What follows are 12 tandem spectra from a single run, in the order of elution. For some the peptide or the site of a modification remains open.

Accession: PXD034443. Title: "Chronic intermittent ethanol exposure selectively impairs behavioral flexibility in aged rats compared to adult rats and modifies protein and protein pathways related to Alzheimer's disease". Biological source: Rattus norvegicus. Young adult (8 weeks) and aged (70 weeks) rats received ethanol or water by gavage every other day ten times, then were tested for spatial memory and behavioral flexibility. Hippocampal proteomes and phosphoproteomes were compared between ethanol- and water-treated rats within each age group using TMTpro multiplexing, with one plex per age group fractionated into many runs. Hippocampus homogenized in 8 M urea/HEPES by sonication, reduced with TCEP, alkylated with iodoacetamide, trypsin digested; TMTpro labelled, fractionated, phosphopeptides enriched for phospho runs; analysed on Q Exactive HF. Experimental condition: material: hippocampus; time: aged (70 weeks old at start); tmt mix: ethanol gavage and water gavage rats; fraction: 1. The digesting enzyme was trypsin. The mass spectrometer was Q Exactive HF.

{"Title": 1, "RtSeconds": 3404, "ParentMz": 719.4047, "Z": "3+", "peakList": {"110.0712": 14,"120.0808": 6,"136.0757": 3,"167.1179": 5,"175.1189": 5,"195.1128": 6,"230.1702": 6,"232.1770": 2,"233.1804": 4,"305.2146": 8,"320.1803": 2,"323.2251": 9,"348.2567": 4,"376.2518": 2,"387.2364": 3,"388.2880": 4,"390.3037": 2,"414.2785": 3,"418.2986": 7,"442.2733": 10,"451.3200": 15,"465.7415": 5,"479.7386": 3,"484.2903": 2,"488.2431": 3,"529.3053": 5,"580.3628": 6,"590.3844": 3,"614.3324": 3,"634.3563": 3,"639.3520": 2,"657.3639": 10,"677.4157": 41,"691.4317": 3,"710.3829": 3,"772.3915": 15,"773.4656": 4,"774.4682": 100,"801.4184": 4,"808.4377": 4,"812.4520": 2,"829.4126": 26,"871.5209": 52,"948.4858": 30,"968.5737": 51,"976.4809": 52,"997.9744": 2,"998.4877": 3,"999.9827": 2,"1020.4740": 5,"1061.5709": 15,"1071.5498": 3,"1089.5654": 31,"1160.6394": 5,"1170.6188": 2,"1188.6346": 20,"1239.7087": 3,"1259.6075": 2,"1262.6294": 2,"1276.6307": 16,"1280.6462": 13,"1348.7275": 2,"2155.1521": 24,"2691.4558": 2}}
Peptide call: [+304.2071]-HSQN[+0.9840]GFIVPPPPEK[+304.2071] [confident, 99%]
Fragment annotation: 451.3200 (y1+), 580.3628 (y2+), 677.4157 (y3+), 774.4682 (y4+), 871.5209 (y5+), 968.5737 (y6+), 442.2733 (b1+), 529.3053 (b2+), 657.3639 (b3+), 772.3915 (b4+), 829.4126 (b5+), 976.4809 (b6+), 1089.5654 (b7+), 1188.6346 (b8+), 639.3520 (b3-H2O+), 320.1803 (b3-H2O++), 479.7386 (b6-H2O++), 1071.5498 (b7-H2O+), 1170.6188 (b8-H2O+), 414.2785 (a1+), 801.4184 (a5+), 948.4858 (a6+), 1061.5709 (a7+), 1160.6394 (a8+), 167.1179 (internal PP-CO), 195.1128 (internal PP), 110.0712 (imm. H), 120.0808 (imm. F), 305.2146 (tag ion)

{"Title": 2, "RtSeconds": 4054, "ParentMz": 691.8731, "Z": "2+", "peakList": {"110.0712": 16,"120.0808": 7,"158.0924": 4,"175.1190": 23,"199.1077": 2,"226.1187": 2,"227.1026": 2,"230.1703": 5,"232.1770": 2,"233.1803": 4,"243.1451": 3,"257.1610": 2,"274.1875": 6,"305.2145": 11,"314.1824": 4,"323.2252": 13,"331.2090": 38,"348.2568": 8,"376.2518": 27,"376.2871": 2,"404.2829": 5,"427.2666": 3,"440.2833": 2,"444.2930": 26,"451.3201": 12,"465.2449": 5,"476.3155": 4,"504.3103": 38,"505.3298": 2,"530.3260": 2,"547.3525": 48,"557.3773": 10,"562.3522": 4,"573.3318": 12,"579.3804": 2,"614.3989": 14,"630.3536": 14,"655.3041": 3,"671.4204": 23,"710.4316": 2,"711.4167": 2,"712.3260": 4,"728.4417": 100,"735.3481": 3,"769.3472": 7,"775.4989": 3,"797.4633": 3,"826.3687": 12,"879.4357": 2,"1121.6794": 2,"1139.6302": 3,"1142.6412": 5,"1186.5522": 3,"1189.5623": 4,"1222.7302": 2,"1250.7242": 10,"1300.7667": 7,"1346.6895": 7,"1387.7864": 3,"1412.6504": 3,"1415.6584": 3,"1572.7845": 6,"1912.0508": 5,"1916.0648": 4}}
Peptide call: [+304.2071]-AQC[+47.9847]GGGLLGVR [fairly confident, 90%]
Fragment annotation: 175.1190 (y1+), 274.1875 (y2+), 331.2090 (y3+), 444.2930 (y4+), 557.3773 (y5+), 614.3989 (y6+), 671.4204 (y7+), 728.4417 (y8+), 879.4357 (y9+), 376.2518 (b1+), 504.3103 (b2+), 655.3041 (b3+), 712.3260 (b4+), 769.3472 (b5+), 826.3687 (b6+), 158.0924 (y1-NH3+), 257.1610 (y2-NH3+), 314.1824 (y3-NH3+), 427.2666 (y4-NH3+), 711.4167 (y8-NH3+), 348.2568 (a1+), 476.3155 (a2+), 305.2145 (tag ion)

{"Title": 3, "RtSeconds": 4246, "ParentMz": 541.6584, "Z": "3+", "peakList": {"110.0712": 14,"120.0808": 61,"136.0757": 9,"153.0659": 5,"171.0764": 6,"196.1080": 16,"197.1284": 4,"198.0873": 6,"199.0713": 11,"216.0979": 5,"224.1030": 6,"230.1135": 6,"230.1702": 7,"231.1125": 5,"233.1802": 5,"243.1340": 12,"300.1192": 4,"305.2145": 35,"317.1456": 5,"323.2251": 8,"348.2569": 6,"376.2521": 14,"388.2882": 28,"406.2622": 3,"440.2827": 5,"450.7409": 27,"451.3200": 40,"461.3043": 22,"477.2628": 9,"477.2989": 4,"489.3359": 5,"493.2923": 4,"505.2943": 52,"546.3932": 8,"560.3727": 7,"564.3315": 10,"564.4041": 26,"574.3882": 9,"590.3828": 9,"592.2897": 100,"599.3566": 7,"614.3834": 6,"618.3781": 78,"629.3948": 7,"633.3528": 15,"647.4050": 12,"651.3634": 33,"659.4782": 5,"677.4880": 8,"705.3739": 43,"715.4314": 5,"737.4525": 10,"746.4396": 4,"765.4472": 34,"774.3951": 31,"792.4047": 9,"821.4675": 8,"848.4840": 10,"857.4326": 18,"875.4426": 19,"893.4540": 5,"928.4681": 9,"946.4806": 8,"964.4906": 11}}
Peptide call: unknown

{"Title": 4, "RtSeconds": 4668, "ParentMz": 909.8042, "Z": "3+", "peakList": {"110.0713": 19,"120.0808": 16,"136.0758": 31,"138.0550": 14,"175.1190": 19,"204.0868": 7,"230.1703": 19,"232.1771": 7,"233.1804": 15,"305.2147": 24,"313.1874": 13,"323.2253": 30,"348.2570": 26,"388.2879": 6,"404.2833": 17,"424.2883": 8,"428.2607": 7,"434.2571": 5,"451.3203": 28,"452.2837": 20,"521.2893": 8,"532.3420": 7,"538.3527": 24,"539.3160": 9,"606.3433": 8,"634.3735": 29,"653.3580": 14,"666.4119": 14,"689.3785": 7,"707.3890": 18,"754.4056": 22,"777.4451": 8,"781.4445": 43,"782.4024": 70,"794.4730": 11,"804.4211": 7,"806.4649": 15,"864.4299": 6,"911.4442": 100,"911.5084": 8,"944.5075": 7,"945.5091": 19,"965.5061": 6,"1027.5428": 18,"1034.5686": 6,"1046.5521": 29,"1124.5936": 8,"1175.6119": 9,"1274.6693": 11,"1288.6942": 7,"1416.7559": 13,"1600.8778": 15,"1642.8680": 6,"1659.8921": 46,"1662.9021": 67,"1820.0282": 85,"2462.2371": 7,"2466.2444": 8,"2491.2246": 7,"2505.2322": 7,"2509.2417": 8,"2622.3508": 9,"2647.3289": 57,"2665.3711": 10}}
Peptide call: [+304.2071]-SELFYTLN[+0.9840]GSSVDSQQQSK[+304.2071] [fairly confident, 90%]
Fragment annotation: 451.3203 (y1+), 538.3527 (y2+), 666.4119 (y3+), 794.4730 (y4+), 1124.5936 (y7+), 521.2893 (b2+), 634.3735 (b3+), 781.4445 (b4+), 944.5075 (b5+), 777.4451 (y4-NH3+), 1027.5428 (b6-H2O+), 120.0808 (imm. F), 136.0758 (imm. Y), 305.2147 (tag ion)

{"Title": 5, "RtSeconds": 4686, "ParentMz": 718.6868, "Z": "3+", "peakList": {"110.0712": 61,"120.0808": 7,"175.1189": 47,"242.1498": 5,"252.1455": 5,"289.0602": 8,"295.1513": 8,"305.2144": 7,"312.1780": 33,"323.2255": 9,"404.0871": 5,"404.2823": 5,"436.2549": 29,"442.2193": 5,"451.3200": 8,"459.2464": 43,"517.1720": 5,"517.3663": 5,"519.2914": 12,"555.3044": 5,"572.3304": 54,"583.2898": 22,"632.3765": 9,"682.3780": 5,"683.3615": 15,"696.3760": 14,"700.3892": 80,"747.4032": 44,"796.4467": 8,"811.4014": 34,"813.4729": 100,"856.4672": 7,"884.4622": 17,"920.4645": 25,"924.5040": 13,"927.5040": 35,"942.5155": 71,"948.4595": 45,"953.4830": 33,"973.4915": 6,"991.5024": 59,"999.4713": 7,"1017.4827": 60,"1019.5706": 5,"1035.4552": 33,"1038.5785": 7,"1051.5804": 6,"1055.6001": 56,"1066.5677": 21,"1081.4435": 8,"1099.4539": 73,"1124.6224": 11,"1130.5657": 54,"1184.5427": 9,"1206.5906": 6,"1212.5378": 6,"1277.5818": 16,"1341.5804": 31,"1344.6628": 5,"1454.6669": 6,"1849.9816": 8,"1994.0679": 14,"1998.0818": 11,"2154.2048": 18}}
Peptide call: [+304.2071]-MM[+15.9949]LDHC[+47.9847]LELQLFHR [fairly confident, 90%]
Fragment annotation: 175.1189 (y1+), 312.1780 (y2+), 459.2464 (y3+), 572.3304 (y4+), 700.3892 (y5+), 813.4729 (y6+), 942.5155 (y7+), 1055.6001 (y8+), 1206.5906 (y9+), 436.2549 (b1+), 583.2898 (b2+), 696.3760 (b3+), 811.4014 (b4+), 948.4595 (b5+), 1099.4539 (b6+), 1212.5378 (b7+), 1341.5804 (b8+), 1454.6669 (b9+), 295.1513 (y2-NH3+), 442.2193 (y3-NH3+), 683.3615 (y5-NH3+), 796.4467 (y6-NH3+), 924.5040 (y7-H2O+), 1038.5785 (y8-NH3+), 519.2914 (b2-CH4SO+), 632.3765 (b3-CH4SO+), 747.4032 (b4-CH4SO+), 884.4622 (b5-CH4SO+), 1035.4552 (b6-CH4SO+), 1081.4435 (b6-H2O+), 1277.5818 (b8-CH4SO+), 920.4645 (a5+), 1184.5427 (a7+), 242.1498 (internal LQ), 289.0602 (internal HC[+47.9847]), 404.0871 (internal DHC[+47.9847]), 517.1720 (internal LDHC[+47.9847]), 110.0712 (imm. H), 120.0808 (imm. F), 305.2144 (tag ion)

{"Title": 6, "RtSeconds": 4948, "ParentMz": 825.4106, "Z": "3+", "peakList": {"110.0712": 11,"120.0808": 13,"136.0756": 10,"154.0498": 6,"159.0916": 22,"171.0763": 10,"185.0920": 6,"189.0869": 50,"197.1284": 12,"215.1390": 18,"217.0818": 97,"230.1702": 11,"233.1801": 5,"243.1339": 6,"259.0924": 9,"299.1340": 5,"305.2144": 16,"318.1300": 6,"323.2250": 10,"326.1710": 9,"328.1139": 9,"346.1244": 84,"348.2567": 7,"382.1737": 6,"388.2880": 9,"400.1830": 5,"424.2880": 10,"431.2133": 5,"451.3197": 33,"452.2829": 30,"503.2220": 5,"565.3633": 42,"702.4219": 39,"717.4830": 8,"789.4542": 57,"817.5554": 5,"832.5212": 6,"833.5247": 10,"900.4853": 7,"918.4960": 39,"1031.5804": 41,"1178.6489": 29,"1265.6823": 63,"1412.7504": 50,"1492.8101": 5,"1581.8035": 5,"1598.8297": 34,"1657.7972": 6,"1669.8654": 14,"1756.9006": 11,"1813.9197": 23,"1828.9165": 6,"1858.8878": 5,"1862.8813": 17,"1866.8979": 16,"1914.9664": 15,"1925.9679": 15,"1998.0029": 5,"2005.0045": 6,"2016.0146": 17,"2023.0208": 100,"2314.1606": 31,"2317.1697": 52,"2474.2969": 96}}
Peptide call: SEEITTGSAWFSFLESHNK[+304.2071] [confident, 99%]
Fragment annotation: 451.3197 (y1+), 565.3633 (y2+), 702.4219 (y3+), 789.4542 (y4+), 918.4960 (y5+), 1031.5804 (y6+), 1178.6489 (y7+), 1265.6823 (y8+), 1412.7504 (y9+), 1598.8297 (y10+), 1669.8654 (y11+), 1756.9006 (y12+), 1813.9197 (y13+), 1914.9664 (y14+), 2016.0146 (y15+), 217.0818 (b2+), 346.1244 (b3+), 900.4853 (y5-H2O+), 1581.8035 (y10-NH3+), 1998.0029 (y15-H2O+), 328.1139 (b3-H2O+), 189.0869 (a2+), 318.1300 (a3+), 197.1284 (internal IT-H2O), 215.1390 (internal IT), 243.1339 (internal EI), 259.0924 (internal EE), 382.1737 (internal FSF), 110.0712 (imm. H), 120.0808 (imm. F), 159.0916 (imm. W), 305.2144 (tag ion)

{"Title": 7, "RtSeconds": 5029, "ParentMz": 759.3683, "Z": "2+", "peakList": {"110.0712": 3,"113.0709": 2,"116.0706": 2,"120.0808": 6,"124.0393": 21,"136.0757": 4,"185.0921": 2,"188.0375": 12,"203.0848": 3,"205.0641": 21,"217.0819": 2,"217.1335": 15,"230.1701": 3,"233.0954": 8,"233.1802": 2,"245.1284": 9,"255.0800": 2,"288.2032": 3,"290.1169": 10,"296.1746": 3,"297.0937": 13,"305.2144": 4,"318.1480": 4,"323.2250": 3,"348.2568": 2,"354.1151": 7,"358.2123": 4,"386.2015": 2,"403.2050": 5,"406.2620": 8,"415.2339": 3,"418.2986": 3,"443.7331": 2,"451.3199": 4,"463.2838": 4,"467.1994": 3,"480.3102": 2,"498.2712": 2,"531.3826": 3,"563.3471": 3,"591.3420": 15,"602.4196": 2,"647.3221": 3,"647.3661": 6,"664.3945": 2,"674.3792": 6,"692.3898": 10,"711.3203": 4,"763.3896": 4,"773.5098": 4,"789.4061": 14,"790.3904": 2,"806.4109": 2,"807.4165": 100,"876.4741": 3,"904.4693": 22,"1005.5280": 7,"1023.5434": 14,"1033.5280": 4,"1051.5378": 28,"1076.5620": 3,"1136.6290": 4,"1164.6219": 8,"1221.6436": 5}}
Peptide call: [+304.2071]-TGQTDPFLGM[+15.9949]M [tentative, 60%] / [+304.2071]-TGQTDPFLGMM[+15.9949] [doubtful, 35%]
The fragments leave the site open.
Fragment annotation, taking the likeliest candidate: 297.0937 (y2+), 354.1151 (y3+), 467.1994 (y4+), 711.3203 (y6+), 406.2620 (b1+), 463.2838 (b2+), 591.3420 (b3+), 692.3898 (b4+), 807.4165 (b5+), 904.4693 (b6+), 1051.5378 (b7+), 1164.6219 (b8+), 1221.6436 (b9+), 233.0954 (y2-CH4SO+), 290.1169 (y3-CH4SO+), 647.3221 (y6-CH4SO+), 674.3792 (b4-H2O+), 789.4061 (b5-H2O+), 790.3904 (b5-NH3+), 1033.5280 (b7-H2O+), 563.3471 (a3+), 664.3945 (a4+), 876.4741 (a6+), 1023.5434 (a7+), 1136.6290 (a8+), 205.0641 (internal GM[+15.9949]), 217.0819 (internal TD), 217.1335 (internal PF-CO), 245.1284 (internal PF), 318.1480 (internal LGM[+15.9949]), 358.2123 (internal PFL), 415.2339 (internal PFLG), 120.0808 (imm. F), 305.2144 (tag ion)

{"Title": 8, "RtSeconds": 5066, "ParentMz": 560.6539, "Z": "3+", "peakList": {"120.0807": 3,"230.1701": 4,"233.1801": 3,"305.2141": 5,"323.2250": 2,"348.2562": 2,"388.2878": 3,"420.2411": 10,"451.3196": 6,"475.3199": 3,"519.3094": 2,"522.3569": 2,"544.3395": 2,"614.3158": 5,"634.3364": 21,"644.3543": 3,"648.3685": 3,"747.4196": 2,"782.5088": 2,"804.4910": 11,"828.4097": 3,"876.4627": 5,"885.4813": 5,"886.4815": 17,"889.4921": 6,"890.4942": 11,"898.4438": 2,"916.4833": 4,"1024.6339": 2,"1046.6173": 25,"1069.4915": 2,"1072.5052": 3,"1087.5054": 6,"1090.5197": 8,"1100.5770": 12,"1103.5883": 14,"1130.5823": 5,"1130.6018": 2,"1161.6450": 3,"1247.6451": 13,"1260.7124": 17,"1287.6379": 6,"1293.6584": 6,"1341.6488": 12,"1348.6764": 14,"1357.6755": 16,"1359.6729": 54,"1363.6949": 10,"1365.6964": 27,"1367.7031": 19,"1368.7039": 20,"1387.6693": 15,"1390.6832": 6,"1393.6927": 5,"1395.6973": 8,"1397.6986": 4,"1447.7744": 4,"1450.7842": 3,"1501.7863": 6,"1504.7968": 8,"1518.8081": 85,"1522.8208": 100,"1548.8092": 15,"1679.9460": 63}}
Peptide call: [+304.2071]-DVDLEFLAK[+304.2071], carrying a sodium ion in place of a proton (+21.982 Da) at an undetermined site [tentative, 40%] / none of these [tentative, 60%]
Fragment annotation: 451.3196 (y1+), 522.3569 (y2+), 782.5088 (y4+), 1046.6173 (y6+), 1161.6450 (y7+), 1260.7124 (y8+), 420.2411 (b1+), 519.3094 (b2+), 634.3364 (b3+), 747.4196 (b4+), 898.4438 (b5+), 1679.9460 (prec+), 120.0807 (imm. F), 305.2141 (tag ion)

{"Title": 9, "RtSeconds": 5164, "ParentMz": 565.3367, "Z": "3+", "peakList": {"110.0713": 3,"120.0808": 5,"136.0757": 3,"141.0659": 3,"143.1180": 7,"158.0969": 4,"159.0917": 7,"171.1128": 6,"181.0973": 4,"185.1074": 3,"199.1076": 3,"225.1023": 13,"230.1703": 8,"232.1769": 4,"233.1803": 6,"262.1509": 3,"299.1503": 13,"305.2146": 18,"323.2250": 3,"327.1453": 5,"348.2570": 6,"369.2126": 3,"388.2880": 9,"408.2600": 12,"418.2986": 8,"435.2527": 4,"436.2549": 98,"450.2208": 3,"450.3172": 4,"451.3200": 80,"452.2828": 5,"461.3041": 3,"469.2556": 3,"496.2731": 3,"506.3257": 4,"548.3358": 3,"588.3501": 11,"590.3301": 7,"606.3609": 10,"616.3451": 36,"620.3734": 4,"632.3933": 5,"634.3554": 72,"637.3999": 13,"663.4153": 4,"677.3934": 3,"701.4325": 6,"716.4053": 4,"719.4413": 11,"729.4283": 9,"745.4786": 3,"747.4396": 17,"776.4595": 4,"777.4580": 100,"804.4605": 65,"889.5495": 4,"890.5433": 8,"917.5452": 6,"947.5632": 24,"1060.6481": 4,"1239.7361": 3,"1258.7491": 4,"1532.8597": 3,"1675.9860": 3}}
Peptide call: [+304.2071]-MPTLGLGT[-18.0106]WK[+304.2071] [fairly confident, 90%]
Fragment annotation: 451.3200 (y1+), 637.3999 (y2+), 777.4580 (y4+), 890.5433 (y5+), 947.5632 (y6+), 1060.6481 (y7+), 1258.7491 (y9+), 436.2549 (b1+), 634.3554 (b3+), 747.4396 (b4+), 804.4605 (b5+), 917.5452 (b6+), 620.3734 (y2-NH3+), 616.3451 (b3-H2O+), 729.4283 (b4-H2O+), 408.2600 (a1+), 606.3609 (a3+), 719.4413 (a4+), 889.5495 (a6+), 141.0659 (internal GT[-18.0106]), 143.1180 (internal LG-CO), 171.1128 (internal LG), 181.0973 (internal PT-H2O), 199.1076 (internal PT), 327.1453 (internal GT[-18.0106]W), 369.2126 (internal PTLG), 159.0917 (imm. W), 305.2146 (tag ion)

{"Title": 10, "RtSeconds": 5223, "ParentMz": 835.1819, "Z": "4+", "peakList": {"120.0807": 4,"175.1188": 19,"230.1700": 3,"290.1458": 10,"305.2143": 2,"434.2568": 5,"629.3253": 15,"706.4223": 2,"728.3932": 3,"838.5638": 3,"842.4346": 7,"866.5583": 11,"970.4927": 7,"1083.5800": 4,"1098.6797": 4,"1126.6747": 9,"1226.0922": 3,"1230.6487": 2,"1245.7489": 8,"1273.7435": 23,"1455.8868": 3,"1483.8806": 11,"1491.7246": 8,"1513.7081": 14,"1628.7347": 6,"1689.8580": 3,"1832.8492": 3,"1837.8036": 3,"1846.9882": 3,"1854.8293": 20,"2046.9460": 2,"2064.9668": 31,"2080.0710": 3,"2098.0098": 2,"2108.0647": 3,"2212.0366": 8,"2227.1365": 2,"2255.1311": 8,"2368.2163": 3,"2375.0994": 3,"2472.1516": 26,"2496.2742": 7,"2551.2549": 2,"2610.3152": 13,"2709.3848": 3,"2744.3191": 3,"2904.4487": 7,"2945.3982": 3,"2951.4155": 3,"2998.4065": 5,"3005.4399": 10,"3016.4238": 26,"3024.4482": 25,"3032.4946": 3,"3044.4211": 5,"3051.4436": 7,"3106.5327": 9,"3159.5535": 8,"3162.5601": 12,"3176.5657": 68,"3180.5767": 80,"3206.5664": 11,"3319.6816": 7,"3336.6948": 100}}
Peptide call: [+304.2071]-EK[+304.2071]PYFPIPEDC[+57.0215]TFIQNVPLEDR + a sodium ion in place of a proton (+21.982 Da) (site open) [fairly confident, 90%]
Fragment annotation: 175.1188 (y1+), 290.1458 (y2+), 629.3253 (y5+), 728.3932 (y6+), 842.4346 (y7+), 970.4927 (y8+), 1083.5800 (y9+), 1230.6487 (y10+), 1491.7246 (y12+), 1628.7347 (y13+), 1854.8293 (y15+), 2064.9668 (y17+), 2212.0366 (y18+), 2375.0994 (y19+), 2472.1516 (y20+), 2904.4487 (y21+), 434.2568 (b1+), 866.5583 (b2+), 1126.6747 (b4+), 1273.7435 (b5+), 1483.8806 (b7+), 1846.9882 (b10+), 2108.0647 (b12+), 2255.1311 (b13+), 2368.2163 (b14+), 2496.2742 (b15+), 2610.3152 (b16+), 2709.3848 (b17+), 1837.8036 (y15-NH3+), 2046.9460 (y17-H2O+), 838.5638 (a2+), 1098.6797 (a4+), 1245.7489 (a5+), 1455.8868 (a7+), 2080.0710 (a12+), 2227.1365 (a13+), 120.0807 (imm. F), 305.2143 (tag ion)

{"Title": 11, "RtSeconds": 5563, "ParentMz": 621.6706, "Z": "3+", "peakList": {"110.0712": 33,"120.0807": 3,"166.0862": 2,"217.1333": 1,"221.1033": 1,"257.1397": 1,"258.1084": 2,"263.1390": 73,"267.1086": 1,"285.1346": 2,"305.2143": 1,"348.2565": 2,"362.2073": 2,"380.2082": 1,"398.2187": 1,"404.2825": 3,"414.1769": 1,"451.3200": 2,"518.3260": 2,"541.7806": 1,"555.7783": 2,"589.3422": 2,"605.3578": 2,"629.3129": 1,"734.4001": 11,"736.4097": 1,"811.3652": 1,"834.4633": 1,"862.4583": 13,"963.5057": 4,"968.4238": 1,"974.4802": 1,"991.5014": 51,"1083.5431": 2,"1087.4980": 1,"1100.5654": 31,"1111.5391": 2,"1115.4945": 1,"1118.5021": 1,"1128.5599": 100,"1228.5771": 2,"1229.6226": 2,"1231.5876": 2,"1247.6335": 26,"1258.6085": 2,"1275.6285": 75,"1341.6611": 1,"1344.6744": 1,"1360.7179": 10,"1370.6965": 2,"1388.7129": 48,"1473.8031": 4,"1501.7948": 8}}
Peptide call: [+304.2071]-VNSEQEHFLIVPF [confident, 99%]
Fragment annotation: 166.0862 (y1+), 263.1390 (y2+), 362.2073 (y3+), 404.2825 (b1+), 518.3260 (b2+), 605.3578 (b3+), 734.4001 (b4+), 862.4583 (b5+), 991.5014 (b6+), 1128.5599 (b7+), 1275.6285 (b8+), 1388.7129 (b9+), 1501.7948 (b10+), 974.4802 (b6-NH3+), 1111.5391 (b7-NH3+), 555.7783 (b7-H2O++), 1258.6085 (b8-NH3+), 629.3129 (b8-H2O++), 1370.6965 (b9-H2O+), 834.4633 (a5+), 963.5057 (a6+), 1100.5654 (a7+), 1247.6335 (a8+), 1360.7179 (a9+), 1473.8031 (a10+), 257.1397 (internal HF-CO), 258.1084 (internal EQ), 267.1086 (internal EH), 285.1346 (internal HF), 398.2187 (internal HFL), 414.1769 (internal EHF), 110.0712 (imm. H), 120.0807 (imm. F), 305.2143 (tag ion)

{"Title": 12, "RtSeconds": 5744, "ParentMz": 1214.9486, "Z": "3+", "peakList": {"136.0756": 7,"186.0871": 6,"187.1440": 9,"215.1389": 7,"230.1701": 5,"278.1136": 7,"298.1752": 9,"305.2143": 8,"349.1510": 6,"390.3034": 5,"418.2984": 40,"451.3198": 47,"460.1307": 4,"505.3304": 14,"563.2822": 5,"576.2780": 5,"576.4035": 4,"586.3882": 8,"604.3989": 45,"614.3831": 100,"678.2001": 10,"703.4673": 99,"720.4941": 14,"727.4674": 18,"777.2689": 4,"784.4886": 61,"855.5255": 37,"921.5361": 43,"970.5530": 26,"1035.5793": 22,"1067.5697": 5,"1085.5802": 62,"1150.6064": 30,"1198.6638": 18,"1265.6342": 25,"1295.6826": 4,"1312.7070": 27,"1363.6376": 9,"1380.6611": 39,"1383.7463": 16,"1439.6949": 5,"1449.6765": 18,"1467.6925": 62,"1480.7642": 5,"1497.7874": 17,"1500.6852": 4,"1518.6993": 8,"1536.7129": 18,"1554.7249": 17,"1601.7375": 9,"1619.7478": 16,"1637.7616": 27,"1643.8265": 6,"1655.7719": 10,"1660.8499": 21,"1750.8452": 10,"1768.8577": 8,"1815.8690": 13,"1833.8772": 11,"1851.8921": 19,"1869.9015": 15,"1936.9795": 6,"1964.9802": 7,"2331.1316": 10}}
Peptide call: [+304.2071]-ISVVW[+31.9898]NDDDSSTLTIYNANIDDAGIYK[+304.2071] [fairly confident, 90%]
Fragment annotation: 451.3198 (y1+), 614.3831 (y2+), 727.4674 (y3+), 784.4886 (y4+), 855.5255 (y5+), 970.5530 (y6+), 1085.5802 (y7+), 1198.6638 (y8+), 1312.7070 (y9+), 1383.7463 (y10+), 1497.7874 (y11+), 1660.8499 (y12+), 418.2984 (b1+), 505.3304 (b2+), 604.3989 (b3+), 703.4673 (b4+), 921.5361 (b5+), 1035.5793 (b6+), 1150.6064 (b7+), 1265.6342 (b8+), 1380.6611 (b9+), 1467.6925 (b10+), 1554.7249 (b11+), 1655.7719 (b12+), 1768.8577 (b13+), 1869.9015 (b14+), 2331.1316 (b18+), 1067.5697 (y7-H2O+), 1295.6826 (y9-NH3+), 1480.7642 (y11-NH3+), 1643.8265 (y12-NH3+), 586.3882 (b3-H2O+), 1363.6376 (b9-NH3+), 1449.6765 (b10-H2O+), 1536.7129 (b11-H2O+), 1637.7616 (b12-H2O+), 1750.8452 (b13-H2O+), 1851.8921 (b14-H2O+), 1964.9802 (b15-H2O+), 390.3034 (a1+), 576.4035 (a3+), 1439.6949 (a10+), 186.0871 (internal NA), 187.1440 (internal TL-CO), 215.1389 (internal TL), 278.1136 (internal YN), 349.1510 (internal YNA), 460.1307 (internal NDDD), 136.0756 (imm. Y), 305.2143 (tag ion)